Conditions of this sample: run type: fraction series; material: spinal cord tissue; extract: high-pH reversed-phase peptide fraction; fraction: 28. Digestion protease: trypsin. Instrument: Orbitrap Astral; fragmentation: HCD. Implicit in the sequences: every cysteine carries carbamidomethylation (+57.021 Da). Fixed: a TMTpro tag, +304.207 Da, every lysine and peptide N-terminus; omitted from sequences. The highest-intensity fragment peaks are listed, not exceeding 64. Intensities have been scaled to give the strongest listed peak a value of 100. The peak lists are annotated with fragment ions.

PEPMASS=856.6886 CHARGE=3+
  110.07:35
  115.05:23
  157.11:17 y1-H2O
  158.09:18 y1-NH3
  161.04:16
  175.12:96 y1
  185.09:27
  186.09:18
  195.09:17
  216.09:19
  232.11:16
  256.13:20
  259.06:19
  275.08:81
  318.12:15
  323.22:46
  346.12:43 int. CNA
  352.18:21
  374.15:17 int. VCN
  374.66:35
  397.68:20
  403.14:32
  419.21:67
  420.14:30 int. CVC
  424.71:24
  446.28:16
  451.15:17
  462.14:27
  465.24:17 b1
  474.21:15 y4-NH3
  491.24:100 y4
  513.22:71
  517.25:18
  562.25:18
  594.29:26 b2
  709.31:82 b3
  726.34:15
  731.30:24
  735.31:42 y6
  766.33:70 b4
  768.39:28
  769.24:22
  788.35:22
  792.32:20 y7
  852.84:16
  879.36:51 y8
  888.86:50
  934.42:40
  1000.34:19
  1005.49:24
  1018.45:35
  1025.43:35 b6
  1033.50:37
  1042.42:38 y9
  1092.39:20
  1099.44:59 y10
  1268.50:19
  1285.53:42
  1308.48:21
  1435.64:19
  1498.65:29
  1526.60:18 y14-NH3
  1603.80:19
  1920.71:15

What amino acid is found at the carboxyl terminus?
R, that is, arginine.

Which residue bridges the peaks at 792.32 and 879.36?
Peak-to-peak difference 87.04; matches serine (S), residue mass 87.03.

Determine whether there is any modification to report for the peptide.
Yes. Modification entry: deamidation on N3.

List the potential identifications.
CEN(+0.98)GVCVCNAGYSGEDCGVR (confidence 0.99)

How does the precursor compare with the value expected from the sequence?
Computed m/z 856.6896, giving -1.2 ppm error.

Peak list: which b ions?
b1, b2, b3, b4 and b6.

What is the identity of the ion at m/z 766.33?
The peak at m/z 766.33 comes from b4, that is, the first 4 residues (CENG), charge 1+.